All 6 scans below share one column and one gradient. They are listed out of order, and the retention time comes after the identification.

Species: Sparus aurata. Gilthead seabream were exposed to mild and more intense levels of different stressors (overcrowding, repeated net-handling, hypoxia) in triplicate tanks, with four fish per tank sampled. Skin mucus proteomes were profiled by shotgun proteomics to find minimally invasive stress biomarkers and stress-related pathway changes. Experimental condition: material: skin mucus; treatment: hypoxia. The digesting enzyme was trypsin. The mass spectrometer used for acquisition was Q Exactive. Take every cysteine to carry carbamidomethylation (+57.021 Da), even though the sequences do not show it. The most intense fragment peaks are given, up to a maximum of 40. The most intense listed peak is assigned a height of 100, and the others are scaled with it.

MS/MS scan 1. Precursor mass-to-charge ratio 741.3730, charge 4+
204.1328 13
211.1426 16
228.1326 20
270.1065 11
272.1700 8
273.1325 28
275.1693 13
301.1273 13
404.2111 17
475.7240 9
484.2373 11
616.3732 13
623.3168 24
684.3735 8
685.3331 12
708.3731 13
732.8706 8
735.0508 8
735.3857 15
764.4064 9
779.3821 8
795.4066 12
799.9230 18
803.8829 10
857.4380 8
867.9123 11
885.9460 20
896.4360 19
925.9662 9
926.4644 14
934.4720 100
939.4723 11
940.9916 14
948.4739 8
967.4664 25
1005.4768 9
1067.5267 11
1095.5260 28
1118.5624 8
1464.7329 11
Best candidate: NWLRDPNAQPGDAGEQAIRQILDEAGK, almost certain
Ion assignments: 204.1328 (y(2)), 275.1693 (y(3)), 404.2111 (y(4)), 764.4064 (y(14)^2), 799.9230 (y(15)^2), 857.4380 (y(16)^2), 885.9460 (y(17)^2), 934.4720 (y(18)^2), 623.3168 (y(18)^3), 301.1273 (b(2)), 685.3331 (b(5)), 896.4360 (b(7)), 967.4664 (b(8)), 484.2373 (b(8)^2), 1095.5260 (b(9)), 925.9662 (y(18)-NH3^2), 475.7240 (b(8)-NH3^2), 273.1325 (a(2)), 939.4723 (a(8)), 1067.5267 (a(9)), 270.1065 (int PGD), 926.4644 (y(18)-NH3^2 M+1)
tR = 142.6 min

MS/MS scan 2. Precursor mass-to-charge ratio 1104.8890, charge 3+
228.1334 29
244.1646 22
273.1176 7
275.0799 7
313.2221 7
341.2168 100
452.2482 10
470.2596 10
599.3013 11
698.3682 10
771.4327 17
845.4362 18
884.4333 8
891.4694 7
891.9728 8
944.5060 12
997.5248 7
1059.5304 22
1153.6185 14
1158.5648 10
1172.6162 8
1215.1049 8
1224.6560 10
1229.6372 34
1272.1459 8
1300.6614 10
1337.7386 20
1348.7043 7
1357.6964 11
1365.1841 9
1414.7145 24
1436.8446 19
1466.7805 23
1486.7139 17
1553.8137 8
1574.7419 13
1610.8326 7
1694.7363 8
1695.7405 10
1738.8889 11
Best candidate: GGIIDEDALLRALESGQCGGAGLDVFVEEPPK, almost certain
Ion assignments: 244.1646 (y(2)), 470.2596 (y(4)), 599.3013 (y(5)), 698.3682 (y(6)), 845.4362 (y(7)), 944.5060 (y(8)), 1059.5304 (y(9)), 1172.6162 (y(10)), 1229.6372 (y(11)), 1357.6964 (y(13)), 1414.7145 (y(14)), 1574.7419 (y(15)), 1158.5648 (y(22)^2), 1215.1049 (y(23)^2), 228.1334 (b(3)), 341.2168 (b(4)), 884.4333 (b(9)), 997.5248 (b(10)), 1153.6185 (b(11)), 1224.6560 (b(12)), 1337.7386 (b(13)), 1466.7805 (b(14)), 1553.8137 (b(15)), 1610.8326 (b(16)), 1738.8889 (b(17)), 1486.7139 (b(29)^2), 452.2482 (y(4)-H2O), 313.2221 (a(4)), 273.1176 (int SGQ), 275.0799 (int CGG)
tR = 146.6 min

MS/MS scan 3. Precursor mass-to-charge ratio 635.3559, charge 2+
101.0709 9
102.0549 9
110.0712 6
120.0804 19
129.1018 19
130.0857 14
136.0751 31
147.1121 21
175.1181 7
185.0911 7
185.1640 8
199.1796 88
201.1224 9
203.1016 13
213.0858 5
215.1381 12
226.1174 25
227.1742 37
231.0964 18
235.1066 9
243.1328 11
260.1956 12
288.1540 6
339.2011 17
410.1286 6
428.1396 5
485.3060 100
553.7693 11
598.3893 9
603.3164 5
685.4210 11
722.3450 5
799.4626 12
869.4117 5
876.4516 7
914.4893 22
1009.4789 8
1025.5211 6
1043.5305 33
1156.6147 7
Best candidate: ILEDNSLPQIK, almost certain
Ion assignments: 147.1121 (y(1)), 260.1956 (y(2)), 485.3060 (y(4)), 598.3893 (y(5)), 685.4210 (y(6)), 799.4626 (y(7)), 914.4893 (y(8)), 1043.5305 (y(9)), 1156.6147 (y(10)), 227.1742 (b(2)), 129.1018 (y(1)-H2O), 130.0857 (y(1)-NH3), 1025.5211 (y(9)-H2O), 199.1796 (a(2)), 201.1224 (int SL), 215.1381 (int LE-CO), 226.1174 (int PQ), 243.1328 (int LE), 339.2011 (int LPQ), 101.0709 (imm Q), 102.0549 (imm E)
tR = 76.4 min

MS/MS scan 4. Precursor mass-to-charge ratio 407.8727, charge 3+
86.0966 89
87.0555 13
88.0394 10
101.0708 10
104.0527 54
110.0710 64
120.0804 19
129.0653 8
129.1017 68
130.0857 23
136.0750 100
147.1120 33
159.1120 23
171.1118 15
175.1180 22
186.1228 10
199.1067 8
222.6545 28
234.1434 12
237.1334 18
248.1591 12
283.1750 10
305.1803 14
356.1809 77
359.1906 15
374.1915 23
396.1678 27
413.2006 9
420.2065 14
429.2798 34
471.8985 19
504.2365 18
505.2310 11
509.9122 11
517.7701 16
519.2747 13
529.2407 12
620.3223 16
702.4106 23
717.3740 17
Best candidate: HVHMPTVDASK, almost certain
Ion assignments: 147.1120 (y(1)), 234.1434 (y(2)), 305.1803 (y(3)), 420.2065 (y(4)), 519.2747 (y(5)), 620.3223 (y(6)), 717.3740 (y(7)), 359.1906 (y(7)^2), 237.1334 (b(2)), 374.1915 (b(3)), 505.2310 (b(4)), 129.1017 (y(1)-H2O), 130.0857 (y(1)-NH3), 356.1809 (b(3)-H2O), 529.2407 (b(10)-H2O^2), 171.1118 (int PT-CO), 199.1067 (int PT), 413.2006 (int PTVD), 88.0394 (imm D), 104.0527 (imm M), 110.0710 (imm H)
tR = 25.7 min

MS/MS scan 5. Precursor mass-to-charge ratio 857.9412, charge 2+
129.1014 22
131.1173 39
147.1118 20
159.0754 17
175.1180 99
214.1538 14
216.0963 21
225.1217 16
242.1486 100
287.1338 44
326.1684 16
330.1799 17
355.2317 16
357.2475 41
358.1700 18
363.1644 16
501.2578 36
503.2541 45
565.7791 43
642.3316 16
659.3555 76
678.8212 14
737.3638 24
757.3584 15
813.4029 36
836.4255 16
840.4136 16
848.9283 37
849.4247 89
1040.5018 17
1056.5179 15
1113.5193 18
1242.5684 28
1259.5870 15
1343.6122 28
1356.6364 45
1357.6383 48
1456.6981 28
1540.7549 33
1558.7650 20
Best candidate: LQLTEENLDRAQER, almost certain
Ion assignments: 175.1180 (y(1)), 503.2541 (y(4)), 659.3555 (y(5)), 501.2578 (y(8)^2), 565.7791 (y(9)^2), 1259.5870 (y(10)), 737.3638 (y(12)^2), 242.1486 (b(2)), 355.2317 (b(3)), 1056.5179 (b(9)), 642.3316 (b(11)^2), 1540.7549 (b(13)), 287.1338 (y(2)-NH3), 757.3584 (y(6)-NH3), 1113.5193 (y(9)-NH3), 1242.5684 (y(10)-NH3), 1343.6122 (y(11)-NH3), 1456.6981 (y(12)-NH3), 225.1217 (b(2)-NH3), 214.1538 (a(2)), 848.9283 (precursor-H2O^2), 849.4247 (precursor-NH3^2)
tR = 49.5 min

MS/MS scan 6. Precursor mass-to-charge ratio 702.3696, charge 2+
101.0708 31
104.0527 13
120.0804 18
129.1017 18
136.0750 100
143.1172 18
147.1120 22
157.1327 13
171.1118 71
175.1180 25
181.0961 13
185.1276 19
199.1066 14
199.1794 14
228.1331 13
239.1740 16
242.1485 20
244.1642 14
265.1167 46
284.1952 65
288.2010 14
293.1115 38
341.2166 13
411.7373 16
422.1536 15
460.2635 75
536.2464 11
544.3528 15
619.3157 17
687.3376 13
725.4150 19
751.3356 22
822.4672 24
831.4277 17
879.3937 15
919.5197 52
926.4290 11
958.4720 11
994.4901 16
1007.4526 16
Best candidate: VALLQQSQNQM[Oxidation]K, almost certain
Ion assignments: 147.1120 (y(1)), 536.2464 (y(4)), 751.3356 (y(6)), 879.3937 (y(7)), 1007.4526 (y(8)), 171.1118 (b(2)), 284.1952 (b(3)), 129.1017 (y(1)-H2O), 687.3376 (y(6)-CH4SO), 143.1172 (a(2)), 101.0708 (imm Q), 104.0527 (imm M)
tR = 47.4 min